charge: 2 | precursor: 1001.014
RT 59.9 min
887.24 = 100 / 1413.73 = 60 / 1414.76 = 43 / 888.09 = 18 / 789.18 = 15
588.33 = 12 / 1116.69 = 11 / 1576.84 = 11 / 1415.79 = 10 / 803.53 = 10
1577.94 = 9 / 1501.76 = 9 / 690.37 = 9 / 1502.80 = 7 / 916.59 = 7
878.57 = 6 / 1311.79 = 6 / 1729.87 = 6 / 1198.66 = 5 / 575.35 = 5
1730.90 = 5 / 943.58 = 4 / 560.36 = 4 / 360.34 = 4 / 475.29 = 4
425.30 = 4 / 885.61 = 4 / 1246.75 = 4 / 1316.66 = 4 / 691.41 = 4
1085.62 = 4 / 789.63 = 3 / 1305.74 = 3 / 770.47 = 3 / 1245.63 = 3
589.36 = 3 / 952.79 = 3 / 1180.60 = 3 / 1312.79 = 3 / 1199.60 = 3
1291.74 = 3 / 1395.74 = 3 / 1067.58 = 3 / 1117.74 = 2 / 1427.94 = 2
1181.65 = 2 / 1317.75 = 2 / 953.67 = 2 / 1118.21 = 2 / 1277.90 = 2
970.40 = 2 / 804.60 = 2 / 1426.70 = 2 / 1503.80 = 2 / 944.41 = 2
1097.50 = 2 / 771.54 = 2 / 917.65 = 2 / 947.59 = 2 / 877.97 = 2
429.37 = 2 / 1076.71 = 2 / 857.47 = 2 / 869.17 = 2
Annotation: 425.30 (b4), 560.36 (a5), 575.35 (y5), 588.33 (b5), 589.36 (b5 isotope), 690.37 (y6), 691.41 (y6 isotope), 789.18 (y14++), 803.53 (y7), 804.60 (y7 isotope), 857.47 (a8), 885.61 (b8), 887.24 (y16++), 916.59 (y8), 917.65 (y8 isotope), 943.58 (y17++), 1067.58 (b10-H2O), 1085.62 (b10), 1116.69 (y10), 1117.74 (y10 isotope), 1180.60 (b11-H2O), 1181.65 (b11-H2O isotope), 1198.66 (b11), 1199.60 (b11 isotope), 1245.63 (y11), 1311.79 (b12), 1312.79 (b12 isotope), 1316.66 (y12), 1317.75 (y12 isotope), 1395.74 (y13-H2O), 1413.73 (y13), 1414.76 (y13 isotope), 1426.70 (b13), 1576.84 (y14), 1577.94 (y14 isotope), 1729.87 (b16), 1730.90 (b16 isotope)
Best match: DLPVYPAELSLLDSTDPR
Chance of being right: 0.99
Other candidates: none close
PTMs: none | Chemical formula: C89H141N21O31 | Calculated monoisotopic mass: 2000.0102 Da | Source protein: Transcription factor Atoh1 (Atoh1, P48985) | Observed mass: 2000.013 Da | Order not fixed by the main ion series: P3-V4, L9-S10, S14-D16, P17-R18

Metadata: Source organism: Mus musculus. The sample: material: SHH medulloblastoma tumor; health: SHH medulloblastoma; extract: Flag/HA tandem affinity purification, on-bead trypsin digest. The protein sample was treated with trypsin for digestion. Instrument: LTQ Orbitrap Velos, CID. Fragment masses are of low resolution, good to about 0.5 m/z.